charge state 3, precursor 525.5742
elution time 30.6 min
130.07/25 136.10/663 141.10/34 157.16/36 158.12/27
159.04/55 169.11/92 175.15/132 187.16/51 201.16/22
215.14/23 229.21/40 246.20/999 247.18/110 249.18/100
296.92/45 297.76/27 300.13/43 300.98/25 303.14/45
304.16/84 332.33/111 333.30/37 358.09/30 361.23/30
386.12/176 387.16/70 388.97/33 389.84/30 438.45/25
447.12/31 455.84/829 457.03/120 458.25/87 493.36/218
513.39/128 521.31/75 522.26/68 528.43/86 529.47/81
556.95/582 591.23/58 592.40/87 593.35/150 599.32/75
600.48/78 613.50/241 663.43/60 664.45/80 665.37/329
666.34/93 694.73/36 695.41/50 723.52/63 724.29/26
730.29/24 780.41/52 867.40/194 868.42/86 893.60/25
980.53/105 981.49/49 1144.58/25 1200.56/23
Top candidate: EGYISDYRTEDAR
Match confidence: confident
Competing matches: none
PTMs: none
Elemental formula: C66H99N19O26
Monoisotopic mass: 1573.7009 Da
Backbone bonds with an ion: 10 of 12
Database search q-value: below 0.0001
Neutral mass: 1573.701 Da
Order not shown by the fragments: Y7-R8, T9-E10
Fragment ions: 136.10 (immonium Y), 157.16 (y1-H2O), 159.04 (a2), 169.11 (b2-H2O), 175.15 (y1), 187.16 (b2), 229.21 (y2-NH3), 246.20 (y2), 304.16 (y7+++), 361.23 (y3), 455.84 (y7++), 513.39 (y8++), 556.95 (y9++), 591.23 (y5), 613.50 (y10++), 665.37 (b6 or b11++), 723.52 (y12++)

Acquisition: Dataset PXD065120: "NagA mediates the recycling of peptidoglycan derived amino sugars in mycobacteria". Origin (species): Mycolicibacterium smegmatis. Sample conditions: material: whole cells; medium: Middlebrook 7H9; time: mid-exponential phase (OD600 0.8); genotype: wild type. Enzyme used for proteolysis: trypsin. What were the spectra measured on? Orbitrap Fusion. Low-resolution MS/MS; allow 0.5 m/z on fragment masses.